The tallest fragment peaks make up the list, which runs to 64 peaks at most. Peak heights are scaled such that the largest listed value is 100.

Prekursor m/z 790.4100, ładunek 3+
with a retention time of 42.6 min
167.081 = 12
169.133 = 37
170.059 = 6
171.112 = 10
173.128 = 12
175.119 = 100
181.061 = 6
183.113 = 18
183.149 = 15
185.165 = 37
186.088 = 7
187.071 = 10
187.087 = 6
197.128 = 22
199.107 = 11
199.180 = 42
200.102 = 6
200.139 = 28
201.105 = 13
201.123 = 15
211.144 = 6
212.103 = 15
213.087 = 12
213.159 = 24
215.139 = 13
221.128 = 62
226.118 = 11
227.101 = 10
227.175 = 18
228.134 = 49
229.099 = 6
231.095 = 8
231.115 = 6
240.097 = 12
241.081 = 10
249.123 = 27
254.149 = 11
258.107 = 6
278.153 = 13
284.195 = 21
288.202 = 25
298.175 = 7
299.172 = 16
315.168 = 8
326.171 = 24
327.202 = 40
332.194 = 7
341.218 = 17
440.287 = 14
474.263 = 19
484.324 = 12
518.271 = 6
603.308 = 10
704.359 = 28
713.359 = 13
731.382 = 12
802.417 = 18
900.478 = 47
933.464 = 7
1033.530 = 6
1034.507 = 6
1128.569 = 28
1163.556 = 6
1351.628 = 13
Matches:
1) VINIINAAQESSPMPVTEALDR selected as M+1 - good
PTMs: none | Elemental formula: C101H170N28O35S | Protein: High affinity cAMP-specific and IBMX-insensitive 3',5'-cyclic phosphodiesterase 8A (PDE8A, O60658) | Location: 396-417 | Species: Homo sapiens | Measured neutral mass: 2368.208 Da (M+1 peak) | Order not shown by the fragments: V1-I2, I5-S12, P13-M14, P15-V16, A19-D21
Peak annotations: 175.119 is y1, 185.165 is a2, 213.159 is b2, 298.175 is PVT internal, 299.172 is INA internal, 327.202 is b3, 341.218 is INI internal, 440.287 is b4, 474.263 is y4, 603.308 is y5, 704.359 is y6, 900.478 is y8, 1128.569 is y10

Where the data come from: The sample comes from Homo sapiens. Sample conditions: material: urinary exosomes. Digestion: trypsin. Fragmentation: HCD.